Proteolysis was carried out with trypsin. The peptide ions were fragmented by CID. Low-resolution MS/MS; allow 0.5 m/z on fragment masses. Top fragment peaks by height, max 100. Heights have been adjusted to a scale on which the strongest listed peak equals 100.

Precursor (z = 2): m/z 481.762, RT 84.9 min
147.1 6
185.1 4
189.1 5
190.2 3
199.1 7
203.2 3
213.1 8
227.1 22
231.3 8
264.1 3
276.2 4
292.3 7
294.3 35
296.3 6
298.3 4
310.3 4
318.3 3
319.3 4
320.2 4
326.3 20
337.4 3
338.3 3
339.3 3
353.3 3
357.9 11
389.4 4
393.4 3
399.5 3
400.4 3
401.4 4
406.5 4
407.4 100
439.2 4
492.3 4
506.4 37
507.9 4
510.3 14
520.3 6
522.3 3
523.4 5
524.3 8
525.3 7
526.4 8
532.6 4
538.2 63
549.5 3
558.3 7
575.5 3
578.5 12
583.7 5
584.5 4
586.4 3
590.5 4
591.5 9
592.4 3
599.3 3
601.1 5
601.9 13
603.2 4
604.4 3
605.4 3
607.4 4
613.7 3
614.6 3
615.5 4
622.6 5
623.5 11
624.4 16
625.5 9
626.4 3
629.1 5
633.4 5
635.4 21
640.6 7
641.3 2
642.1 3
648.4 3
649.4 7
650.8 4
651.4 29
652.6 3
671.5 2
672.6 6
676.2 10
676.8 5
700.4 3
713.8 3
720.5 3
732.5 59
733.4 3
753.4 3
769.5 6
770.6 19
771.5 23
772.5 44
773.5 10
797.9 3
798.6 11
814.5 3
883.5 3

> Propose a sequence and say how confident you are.
ETPEVLFK (high)

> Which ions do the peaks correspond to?
147.1 y1; 203.2 a2; 213.1 b2-H2O; 276.2 y2-H2O; 294.3 y2; 357.9 y6-H2O^2; 407.4 y3; 439.2 b4-H2O; 506.4 y4; 538.2 b5-H2O; 635.4 y5; 651.4 b6-H2O; 732.5 y6; 733.4 y6 isotope

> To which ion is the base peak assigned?
The signal at m/z 407.4 is annotated y3: the last 3 residues (LFK), charge 1+.

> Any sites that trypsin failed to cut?
None present.